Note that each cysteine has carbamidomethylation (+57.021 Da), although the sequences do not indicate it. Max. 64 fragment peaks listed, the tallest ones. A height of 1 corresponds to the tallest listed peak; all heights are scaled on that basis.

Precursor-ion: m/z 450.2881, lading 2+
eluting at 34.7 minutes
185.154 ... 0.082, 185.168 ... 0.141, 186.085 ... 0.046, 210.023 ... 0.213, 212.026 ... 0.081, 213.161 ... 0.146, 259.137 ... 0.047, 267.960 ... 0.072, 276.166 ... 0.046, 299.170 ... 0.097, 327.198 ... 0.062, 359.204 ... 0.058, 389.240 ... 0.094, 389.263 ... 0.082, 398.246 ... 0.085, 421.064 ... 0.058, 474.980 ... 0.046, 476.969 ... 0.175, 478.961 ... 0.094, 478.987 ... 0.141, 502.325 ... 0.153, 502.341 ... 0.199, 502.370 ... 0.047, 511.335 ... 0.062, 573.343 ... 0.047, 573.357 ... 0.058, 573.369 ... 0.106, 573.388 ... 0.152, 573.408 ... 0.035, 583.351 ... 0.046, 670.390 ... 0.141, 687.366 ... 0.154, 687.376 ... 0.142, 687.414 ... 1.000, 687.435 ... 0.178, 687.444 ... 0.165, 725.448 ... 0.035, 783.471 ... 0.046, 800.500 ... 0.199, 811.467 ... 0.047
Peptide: VLNAIITR
Confidence: 99%
PTMs: none; Elemental formula: C40H74N12O11; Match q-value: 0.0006; Measured neutral mass: 898.562 Da; Order not fixed by the main ion series: none
Matched peaks:
185.154 ... 0.082 [?], 185.168 ... 0.141 [a2], 186.085 ... 0.046 [?], 210.023 ... 0.213 [?], 212.026 ... 0.081 [?], 213.161 ... 0.146 [b2], 259.137 ... 0.047 [y2-NH3], 267.960 ... 0.072 [?], 276.166 ... 0.046 [y2], 299.170 ... 0.097 [int LNA], 327.198 ... 0.062 [b3], 359.204 ... 0.058 [?], 389.240 ... 0.094 [?], 389.263 ... 0.082 [?], 398.246 ... 0.085 [b4], 421.064 ... 0.058 [?], 474.980 ... 0.046 [?], 476.969 ... 0.175 [?], 478.961 ... 0.094 [?], 478.987 ... 0.141 [?], 502.325 ... 0.153 [?], 502.341 ... 0.199 [y4], 502.370 ... 0.047 [?], 511.335 ... 0.062 [?], 573.343 ... 0.047 [?], 573.357 ... 0.058 [?], 573.369 ... 0.106 [y5], 573.388 ... 0.152 [?], 573.408 ... 0.035 [?], 583.351 ... 0.046 [?], 670.390 ... 0.141 [y6-NH3], 687.366 ... 0.154 [?], 687.376 ... 0.142 [?], 687.414 ... 1.000 [y6], 687.435 ... 0.178 [?], 687.444 ... 0.165 [?], 725.448 ... 0.035 [b7], 783.471 ... 0.046 [y7-NH3], 800.500 ... 0.199 [y7], 811.467 ... 0.047 [?]

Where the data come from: The peptides come from proteins digested with trypsin.